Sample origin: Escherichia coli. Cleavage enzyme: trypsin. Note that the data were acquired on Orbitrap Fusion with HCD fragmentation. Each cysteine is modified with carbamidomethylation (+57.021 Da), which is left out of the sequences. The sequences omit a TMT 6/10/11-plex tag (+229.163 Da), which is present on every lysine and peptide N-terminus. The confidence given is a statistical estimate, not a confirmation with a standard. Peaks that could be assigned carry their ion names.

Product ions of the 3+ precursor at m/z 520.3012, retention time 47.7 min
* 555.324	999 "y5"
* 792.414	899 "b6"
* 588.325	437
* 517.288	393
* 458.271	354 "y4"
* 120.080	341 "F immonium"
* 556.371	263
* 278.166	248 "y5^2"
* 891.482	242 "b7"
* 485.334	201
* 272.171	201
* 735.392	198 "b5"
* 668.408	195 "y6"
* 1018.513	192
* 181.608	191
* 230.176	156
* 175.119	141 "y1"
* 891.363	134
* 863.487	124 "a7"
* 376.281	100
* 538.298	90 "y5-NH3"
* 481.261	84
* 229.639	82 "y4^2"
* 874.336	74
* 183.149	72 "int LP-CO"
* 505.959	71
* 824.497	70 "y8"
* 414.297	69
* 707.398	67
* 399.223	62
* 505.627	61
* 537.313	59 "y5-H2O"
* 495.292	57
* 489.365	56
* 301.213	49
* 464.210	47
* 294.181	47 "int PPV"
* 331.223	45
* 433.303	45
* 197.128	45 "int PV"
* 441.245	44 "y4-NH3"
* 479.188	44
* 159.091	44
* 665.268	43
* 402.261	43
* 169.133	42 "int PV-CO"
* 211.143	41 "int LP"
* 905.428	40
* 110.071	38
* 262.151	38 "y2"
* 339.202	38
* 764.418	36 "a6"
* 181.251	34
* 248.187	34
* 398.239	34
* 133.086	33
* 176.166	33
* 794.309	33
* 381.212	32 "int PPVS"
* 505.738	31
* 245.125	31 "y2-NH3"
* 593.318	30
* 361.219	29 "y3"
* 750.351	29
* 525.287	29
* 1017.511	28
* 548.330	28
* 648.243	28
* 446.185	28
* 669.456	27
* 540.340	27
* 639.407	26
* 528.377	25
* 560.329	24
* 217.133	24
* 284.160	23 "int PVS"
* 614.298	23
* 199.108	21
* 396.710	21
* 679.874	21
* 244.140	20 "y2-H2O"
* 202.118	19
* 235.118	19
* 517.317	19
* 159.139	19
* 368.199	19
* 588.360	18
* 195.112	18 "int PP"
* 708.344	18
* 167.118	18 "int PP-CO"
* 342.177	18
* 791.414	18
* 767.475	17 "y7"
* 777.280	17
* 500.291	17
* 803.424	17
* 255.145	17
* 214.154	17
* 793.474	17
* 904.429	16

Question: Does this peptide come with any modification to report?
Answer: The answer is no.

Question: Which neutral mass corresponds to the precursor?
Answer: 1557.882 Da [(m/z − 1.00728) × 3].

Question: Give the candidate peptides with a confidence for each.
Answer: TADAFGVLPPVSR, probability 99%

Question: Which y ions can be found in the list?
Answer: y1, y2, y3, y4, y5, y6, y7 and y8.